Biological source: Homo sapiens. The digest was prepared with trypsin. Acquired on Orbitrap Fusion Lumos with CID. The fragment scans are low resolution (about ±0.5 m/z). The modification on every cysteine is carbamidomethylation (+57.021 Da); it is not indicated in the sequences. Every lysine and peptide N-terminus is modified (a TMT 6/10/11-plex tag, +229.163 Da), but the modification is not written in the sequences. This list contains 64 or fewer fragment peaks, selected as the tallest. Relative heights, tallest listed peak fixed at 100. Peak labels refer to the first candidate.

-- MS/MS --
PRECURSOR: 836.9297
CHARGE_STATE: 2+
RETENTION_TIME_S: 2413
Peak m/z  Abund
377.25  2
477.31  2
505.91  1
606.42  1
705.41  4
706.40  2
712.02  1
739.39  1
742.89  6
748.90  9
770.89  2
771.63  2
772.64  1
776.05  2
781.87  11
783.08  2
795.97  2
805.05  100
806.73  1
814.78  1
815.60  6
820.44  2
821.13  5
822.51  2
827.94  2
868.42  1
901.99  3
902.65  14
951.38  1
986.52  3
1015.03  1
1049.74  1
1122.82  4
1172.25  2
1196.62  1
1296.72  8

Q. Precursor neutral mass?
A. 1671.845 Da [(m/z − 1.00728) × 2].

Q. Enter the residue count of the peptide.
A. Peptide length = 10 residues.

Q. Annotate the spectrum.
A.
  606.42 y3
  705.41 b4-NH3
  706.40 b4-NH3 isotope
  1196.62 b8
  1296.72 y9

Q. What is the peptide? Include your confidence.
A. M(ox)PTFESEETK
Match confidence: 0.99

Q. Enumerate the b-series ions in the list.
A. b8.

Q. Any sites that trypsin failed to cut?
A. No, none.

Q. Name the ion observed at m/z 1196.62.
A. The peak at m/z 1196.62 is the ion b8, which here means the first 8 residues (MPTFESEE), charge 1+.